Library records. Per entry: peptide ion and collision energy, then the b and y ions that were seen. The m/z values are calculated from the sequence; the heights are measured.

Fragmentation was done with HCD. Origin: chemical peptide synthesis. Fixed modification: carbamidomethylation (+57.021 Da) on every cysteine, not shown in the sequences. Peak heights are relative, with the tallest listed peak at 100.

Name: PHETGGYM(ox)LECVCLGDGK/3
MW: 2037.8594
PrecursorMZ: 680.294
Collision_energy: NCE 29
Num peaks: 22
147.113 6 y1
204.134 26 y2
235.119 15 b2
319.161 7 y3
371.661 14 b7^2+
376.183 38 y4
445.179 83 b8^2+
454.702 7 y8^2+
489.267 27 y5
501.721 22 b9^2+
566.242 14 b10^2+
579.252 14 b6
646.258 16 b11^2+
649.297 62 y6
742.315 73 b7
748.366 41 y7
889.351 63 b8
908.396 100 y8
1002.435 14 b9
1037.439 48 y9
1131.478 13 b10
1150.523 32 y10

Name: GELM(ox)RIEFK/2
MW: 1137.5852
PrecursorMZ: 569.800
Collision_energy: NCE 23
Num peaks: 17
147.113 23 y1
187.071 6 b2
294.181 100 y2
300.155 4 b3
420.226 3 y6^2+
423.224 10 y3
476.768 37 y7^2+
496.747 6 b8^2+
536.308 3 y4
541.289 4 y8^2+
603.292 4 b5
692.409 3 y5
716.376 9 b6
839.444 5 y6
845.419 91 b7
952.528 4 y7
992.487 32 b8

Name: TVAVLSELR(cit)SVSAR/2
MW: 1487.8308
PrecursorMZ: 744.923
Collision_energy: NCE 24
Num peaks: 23
175.119 3 y1
201.123 20 b2
246.156 3 y2
272.160 46 b3
333.188 23 y3
371.229 53 b4
432.257 8 y4
484.313 28 b5
519.289 29 y5
559.812 11 y10^2+
571.345 14 b6
609.346 19 y11^2+
644.865 27 y12^2+
676.374 24 y6
700.388 13 b7
789.458 28 y7
813.472 7 b8
918.500 55 y8
970.557 3 b9
1005.532 100 y9
1118.616 64 y10
1217.685 12 y11
1288.722 18 y12

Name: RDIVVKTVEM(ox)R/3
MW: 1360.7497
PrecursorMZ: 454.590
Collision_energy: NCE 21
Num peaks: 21
175.119 2 y1
272.135 3 b2
322.154 27 y2
326.160 28 y5^2+
356.229 3 b6^2+
385.219 8 b3
390.208 24 y6^2+
406.753 21 b7^2+
439.742 8 y7^2+
451.197 38 y3
456.287 10 b8^2+
484.288 38 b4
520.809 23 b9^2+
545.818 8 y9^2+
550.265 31 y4
583.356 100 b5
594.326 2 b10^2+
603.332 4 y10^2+
651.313 79 y5
711.451 41 b6
779.408 12 y6

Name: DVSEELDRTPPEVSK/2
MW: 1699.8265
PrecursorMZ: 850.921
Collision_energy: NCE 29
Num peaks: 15
147.113 20 y1
215.103 16 b2
234.145 100 y2
333.213 61 y3
656.361 74 y6
743.873 50 y13^2+
757.409 13 y7
793.407 53 y14^2+
913.510 46 y8
944.432 14 b8
1028.537 14 y9
1045.480 74 b9
1368.628 94 b12
1467.696 70 b13
1554.728 13 b14

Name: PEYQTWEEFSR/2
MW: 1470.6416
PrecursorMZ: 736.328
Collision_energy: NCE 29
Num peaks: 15
175.119 3 y1
227.103 79 b2
262.151 3 y2
390.166 29 b3
409.219 13 y3
518.225 18 b4
538.262 15 y4
619.272 4 b5
667.305 23 y5
853.384 48 y6
954.432 79 y7
1082.490 41 y8
1210.505 4 b9
1245.553 100 y9
1374.596 29 y10

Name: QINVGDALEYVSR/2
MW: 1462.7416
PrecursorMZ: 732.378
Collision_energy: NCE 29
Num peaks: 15
175.119 2 y1
242.150 2 b2
262.151 5 y2
356.193 21 b3
361.219 4 y3
455.261 11 b4
524.283 9 y4
653.325 7 y5
698.347 2 b7
766.409 9 y6
837.446 15 y7
952.473 11 y8
1009.495 100 y9
1108.563 61 y10
1222.606 4 y11

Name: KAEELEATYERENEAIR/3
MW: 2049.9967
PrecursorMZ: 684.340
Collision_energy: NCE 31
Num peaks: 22
175.119 9 y1
200.139 6 b2
329.182 4 b3
359.240 5 y3
444.238 6 y7^2+
458.225 2 b4
571.309 3 b5
590.291 2 y9^2+
602.326 2 y5
640.815 5 y10^2+
676.334 22 y11^2+
700.351 3 b6
731.368 2 y6
740.855 24 y12^2+
797.397 29 y13^2+
846.889 3 b14^2+
861.918 31 y14^2+
872.436 1 b8
882.408 4 b15^2+
926.440 72 y15^2+
938.950 2 b16^2+
961.958 100 y16^2+

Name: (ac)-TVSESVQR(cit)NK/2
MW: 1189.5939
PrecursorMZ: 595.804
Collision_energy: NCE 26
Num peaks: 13
147.113 44 y1
243.134 15 b2
261.156 33 y2
330.166 30 b3
418.241 15 y3
459.209 13 b4
474.741 31 y8^2+
524.275 37 y9^2+
546.299 41 y4
645.368 12 y5
732.400 89 y6
861.442 54 y7
948.474 100 y8

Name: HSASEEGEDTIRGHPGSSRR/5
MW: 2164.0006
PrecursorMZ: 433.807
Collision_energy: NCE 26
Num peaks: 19
175.119 4 y1
220.458 2 y6^3+
225.098 8 b2
296.135 9 b3
330.183 26 y6^2+
374.879 2 y10^3+
383.167 16 b4
408.562 13 y11^3+
427.223 3 y8^2+
446.904 29 y12^3+
489.919 13 y13^3+
508.926 100 y14^3+
512.210 21 b5
551.940 31 y15^3+
562.306 2 y5
594.954 2 y16^3+
641.253 2 b6
659.358 3 y6
669.853 2 y12^2+

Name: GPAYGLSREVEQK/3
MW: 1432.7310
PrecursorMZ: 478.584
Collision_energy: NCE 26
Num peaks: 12
147.113 3 y1
155.081 24 b2
226.119 14 b3
275.171 5 y2
389.182 2 b4
438.233 3 y7^2+
494.775 3 y8^2+
523.285 42 y9^2+
604.817 59 y10^2+
632.325 2 y5
640.336 100 y11^2+
688.862 1 y12^2+